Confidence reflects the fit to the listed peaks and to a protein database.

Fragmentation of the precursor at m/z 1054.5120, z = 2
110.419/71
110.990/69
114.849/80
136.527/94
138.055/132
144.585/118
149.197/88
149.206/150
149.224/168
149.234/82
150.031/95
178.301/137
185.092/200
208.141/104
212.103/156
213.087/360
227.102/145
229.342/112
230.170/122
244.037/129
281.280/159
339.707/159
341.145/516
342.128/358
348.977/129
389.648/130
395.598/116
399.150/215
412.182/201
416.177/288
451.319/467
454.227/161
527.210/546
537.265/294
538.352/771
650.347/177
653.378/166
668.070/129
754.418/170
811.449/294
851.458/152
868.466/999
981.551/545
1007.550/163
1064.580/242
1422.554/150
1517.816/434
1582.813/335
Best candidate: DPEGQP[Oxidation]GGELMLGGTDSK[TMTpro] (0.65) / DPEGQPGGELM[Oxidation]LGGTDSK[TMTpro] (0.30)
Identified fragments for the first candidate:
110.419/71 = unknown
110.990/69 = unknown
114.849/80 = unknown
136.527/94 = unknown
138.055/132 = unknown
144.585/118 = unknown
149.197/88 = unknown
149.206/150 = unknown
149.224/168 = unknown
149.234/82 = unknown
150.031/95 = unknown
178.301/137 = unknown
185.092/200 = a2
208.141/104 = unknown
212.103/156 = unknown
213.087/360 = b2
227.102/145 = internal PE
229.342/112 = unknown
230.170/122 = unknown
244.037/129 = unknown
281.280/159 = unknown
339.707/159 = unknown
341.145/516 = unknown
342.128/358 = b3
348.977/129 = unknown
389.648/130 = unknown
395.598/116 = unknown
399.150/215 = b4
412.182/201 = internal PEGQ
416.177/288 = unknown
451.319/467 = y1
454.227/161 = unknown
527.210/546 = b5
537.265/294 = unknown
538.352/771 = y2
650.347/177 = unknown
653.378/166 = y3
668.070/129 = unknown
754.418/170 = y4
811.449/294 = y5
851.458/152 = unknown
868.466/999 = y6
981.551/545 = y7
1007.550/163 = unknown
1064.580/242 = unknown
1422.554/150 = unknown
1517.816/434 = unknown
1582.813/335 = unknown

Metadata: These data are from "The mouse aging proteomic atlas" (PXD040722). Origin (species): Mus musculus. Recorded for this sample: strain: C57BL/6J; genotype: wild type; mixed in run: ages 6, 15, 24 and 30 months. Digestion: trypsin. Instrument for these spectra: Orbitrap Fusion Lumos.